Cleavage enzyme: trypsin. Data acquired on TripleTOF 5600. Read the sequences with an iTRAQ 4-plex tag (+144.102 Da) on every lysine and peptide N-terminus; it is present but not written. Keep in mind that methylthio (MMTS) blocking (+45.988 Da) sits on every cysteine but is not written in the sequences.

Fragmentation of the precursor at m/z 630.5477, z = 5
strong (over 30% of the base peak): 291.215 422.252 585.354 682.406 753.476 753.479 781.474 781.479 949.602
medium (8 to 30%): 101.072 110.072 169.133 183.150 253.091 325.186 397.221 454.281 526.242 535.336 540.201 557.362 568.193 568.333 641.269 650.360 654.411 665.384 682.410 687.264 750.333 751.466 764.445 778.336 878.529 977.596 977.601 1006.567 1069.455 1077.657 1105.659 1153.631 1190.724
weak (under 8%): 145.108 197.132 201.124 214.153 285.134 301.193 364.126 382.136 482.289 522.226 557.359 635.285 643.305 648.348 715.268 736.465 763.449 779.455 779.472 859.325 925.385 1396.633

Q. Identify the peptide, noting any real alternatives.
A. LRGNPVPVQLPIGEEDHFSGVIDLMK [99%]

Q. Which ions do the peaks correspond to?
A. 585.354 [b4], 422.252 [y2], 781.479 [b6], 291.215 [y1], 753.479 [a6], 949.602 [a8], 535.336 [y3], 1105.659 [b9], 568.333 [b4-NH3], 654.411 [a5], 650.360 [y4], 325.186 [internal-PVQ], 977.601 [b8], 110.072 [imm H], 1077.657 [a9], 682.410 [b5], 557.362 [a4], 878.529 [b7], 1006.567 [y8], 665.384 [b5-NH3], 764.445 [b6-NH3], 1153.631 [y9], 454.281 [b3-NH3], 253.091 [internal-DH], 285.134 [internal-HF], 145.108 [whole tag], 382.136 [internal-EDH], 364.126 [internal-EDH-H2O], 763.449 [y5]

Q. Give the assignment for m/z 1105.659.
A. m/z 1105.659 represents b9, namely the first 9 residues (LRGNPVPVQ), charge 1+.

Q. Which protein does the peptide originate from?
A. Elongation factor G (fusA, B5ELX6), residues 162 to 187.

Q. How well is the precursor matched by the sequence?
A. The theoretical m/z is 630.5472, which gives an error of +0.9 ppm.